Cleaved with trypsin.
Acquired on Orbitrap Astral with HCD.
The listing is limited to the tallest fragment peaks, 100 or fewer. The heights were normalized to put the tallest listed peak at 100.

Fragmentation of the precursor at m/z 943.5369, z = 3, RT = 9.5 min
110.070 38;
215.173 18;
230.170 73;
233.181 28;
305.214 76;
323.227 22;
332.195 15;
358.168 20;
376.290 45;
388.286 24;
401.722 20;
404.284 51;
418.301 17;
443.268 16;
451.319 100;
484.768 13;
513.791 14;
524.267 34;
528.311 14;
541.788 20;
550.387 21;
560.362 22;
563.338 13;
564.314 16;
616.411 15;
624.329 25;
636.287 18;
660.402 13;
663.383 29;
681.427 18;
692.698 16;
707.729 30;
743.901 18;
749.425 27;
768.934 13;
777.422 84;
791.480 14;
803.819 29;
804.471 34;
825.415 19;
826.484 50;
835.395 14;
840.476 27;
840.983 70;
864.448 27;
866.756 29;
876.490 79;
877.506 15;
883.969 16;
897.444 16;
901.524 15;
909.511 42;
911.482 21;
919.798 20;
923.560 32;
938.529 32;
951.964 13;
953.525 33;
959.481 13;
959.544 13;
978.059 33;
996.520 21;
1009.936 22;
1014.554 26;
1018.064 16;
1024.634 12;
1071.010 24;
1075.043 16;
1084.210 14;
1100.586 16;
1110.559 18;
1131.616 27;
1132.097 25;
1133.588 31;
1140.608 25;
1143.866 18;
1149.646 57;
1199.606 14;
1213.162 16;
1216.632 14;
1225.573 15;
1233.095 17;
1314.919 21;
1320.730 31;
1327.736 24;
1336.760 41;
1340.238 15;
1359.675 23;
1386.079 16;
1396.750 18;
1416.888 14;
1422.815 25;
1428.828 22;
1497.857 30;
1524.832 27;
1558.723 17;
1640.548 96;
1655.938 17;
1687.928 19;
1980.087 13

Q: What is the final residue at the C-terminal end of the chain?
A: Lysine [K].

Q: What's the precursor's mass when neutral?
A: That works out to 2827.589 Da: (m/z − 1.00728) × 3.

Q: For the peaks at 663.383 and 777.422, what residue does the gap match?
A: For a gap of 114.039, the match is asparagine (N), with residue mass 114.043.

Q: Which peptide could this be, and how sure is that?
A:
  (tmtpro)-VC(cam)VNVHSFK(tmtpro)PEELMVK(tmtpro) - 99%

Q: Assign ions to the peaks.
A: 451.319 y1; 777.422 b4; 876.490 b5; 305.214 cleaved tag; 1149.646 y7; 404.284 b1; 376.290 a1; 110.070 immonium H; 804.471 HSFK(tmtpro) internal; 953.525 b11²⁺; 923.560 y5; 663.383 b3; 840.476 b9²⁺; 749.425 a4; 624.329 b8²⁺; 550.387 y2; 996.520 b6-NH3; 541.788 b7-H2O²⁺; 681.427 y3; 1213.162 y15²⁺; 564.314 b2; 1100.586 b7; 791.480 y8²⁺

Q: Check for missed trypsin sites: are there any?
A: No missed cleavages.

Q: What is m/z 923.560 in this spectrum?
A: Ion: y5. m/z: 923.560. Corresponds to the last 5 residues (ELMVK), charge 1+.

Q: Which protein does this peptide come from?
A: Heat shock protein beta-8 (HSPB8, Q9UJY1), residues 98 to 113.

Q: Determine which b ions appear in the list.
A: b1, b2, b3, b4, b5, b7, b8, b9 and b11.